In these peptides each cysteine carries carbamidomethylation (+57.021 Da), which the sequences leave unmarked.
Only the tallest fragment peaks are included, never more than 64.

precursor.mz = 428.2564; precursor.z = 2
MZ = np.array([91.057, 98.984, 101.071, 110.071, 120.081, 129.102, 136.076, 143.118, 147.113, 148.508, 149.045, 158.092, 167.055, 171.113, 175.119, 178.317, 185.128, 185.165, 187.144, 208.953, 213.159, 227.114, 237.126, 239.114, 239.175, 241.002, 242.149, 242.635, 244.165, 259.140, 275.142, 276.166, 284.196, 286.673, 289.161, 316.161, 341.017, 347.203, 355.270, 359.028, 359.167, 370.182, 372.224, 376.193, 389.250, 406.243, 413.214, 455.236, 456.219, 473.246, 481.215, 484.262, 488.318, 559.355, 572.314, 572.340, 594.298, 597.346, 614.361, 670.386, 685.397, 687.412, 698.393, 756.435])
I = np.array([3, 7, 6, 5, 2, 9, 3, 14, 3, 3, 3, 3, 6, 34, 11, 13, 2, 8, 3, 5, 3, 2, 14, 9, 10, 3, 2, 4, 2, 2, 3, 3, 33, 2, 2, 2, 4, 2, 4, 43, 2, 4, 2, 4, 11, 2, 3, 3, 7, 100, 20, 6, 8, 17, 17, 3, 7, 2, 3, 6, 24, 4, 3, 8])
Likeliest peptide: VALVPSGGR (99%)
Modified residues: none
Error: +1.0 ppm
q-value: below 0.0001
Precursor neutral mass: 854.498 Da
Order not fixed by the main ion series: none
Ion assignments: y5 (473.25), b2 (171.11), b3 (284.20), y7 (685.40), y6 (572.31), y5²⁺ (237.13), a2 (143.12), y1 (175.12), internal-LV-CO (185.17), y8 (756.44), y5-NH3 (456.22), y4 (376.19), y1-NH3 (158.09), internal-LV (213.16), y5-H2O (455.24), internal-AL (185.13), y3 (289.16), y4-NH3 (359.17)

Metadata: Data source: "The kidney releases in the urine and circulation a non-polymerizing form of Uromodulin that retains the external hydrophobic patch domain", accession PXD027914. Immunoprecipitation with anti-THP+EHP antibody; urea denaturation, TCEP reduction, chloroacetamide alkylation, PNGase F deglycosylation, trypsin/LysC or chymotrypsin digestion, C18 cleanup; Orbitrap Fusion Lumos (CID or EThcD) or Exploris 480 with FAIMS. Experimental condition: organism: Homo sapiens; method: Orbitrap Fusion Lumos, trypsin digest, EThcD. The sample was digested using trypsin. Fragmentation | HCD.